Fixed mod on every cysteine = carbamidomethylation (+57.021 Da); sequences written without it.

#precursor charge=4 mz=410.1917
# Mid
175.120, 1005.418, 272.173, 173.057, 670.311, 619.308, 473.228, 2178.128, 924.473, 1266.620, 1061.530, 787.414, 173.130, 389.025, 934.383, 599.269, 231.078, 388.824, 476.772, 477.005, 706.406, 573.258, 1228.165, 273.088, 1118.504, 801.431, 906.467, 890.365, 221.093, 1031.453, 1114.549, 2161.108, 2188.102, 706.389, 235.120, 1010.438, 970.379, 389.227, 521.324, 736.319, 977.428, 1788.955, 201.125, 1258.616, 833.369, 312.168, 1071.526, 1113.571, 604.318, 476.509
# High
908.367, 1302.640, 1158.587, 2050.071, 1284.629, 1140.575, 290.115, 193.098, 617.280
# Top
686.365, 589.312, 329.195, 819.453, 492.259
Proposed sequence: DGYGSPHHTPPYGPR
Assignment confidence: very high, 99%
Could also be: none found
Mass error: -0.3 ppm | Intensity explained: 54% | From protein: M-phase-specific PLK1-interacting protein (MPLKIP, Q8TAP9) | Residues the ladder does not order: D1-G2, G4-S5
Annotated peaks: {"y1": 175.120, "y2": 272.173, "y3": 329.195, "y4": 492.259, "y5": 589.312, "y6": 686.365, "y7": 787.414, "y8": 924.473, "y9": 1061.530, "y10": 1158.587, "y12": 1302.640, "b2": 173.057, "y3-NH3": 312.168, "y8-H2O": 906.467, "y10-H2O": 1140.575, "y12-H2O": 1284.629, "b9-H2O": 934.383, "int(GY-CO)": 193.098, "int(GY)": 221.093, "int(PH)": 235.120, "int(PHHT)": 473.228}

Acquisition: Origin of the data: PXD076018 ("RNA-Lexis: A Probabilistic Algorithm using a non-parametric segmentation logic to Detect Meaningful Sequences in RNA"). Origin (species): Homo sapiens. Digestion: trypsin. Run on Orbitrap Exploris 480. The peak lists were processed by MaxQuant, which moves fragments of known charge to their 1+ m/z.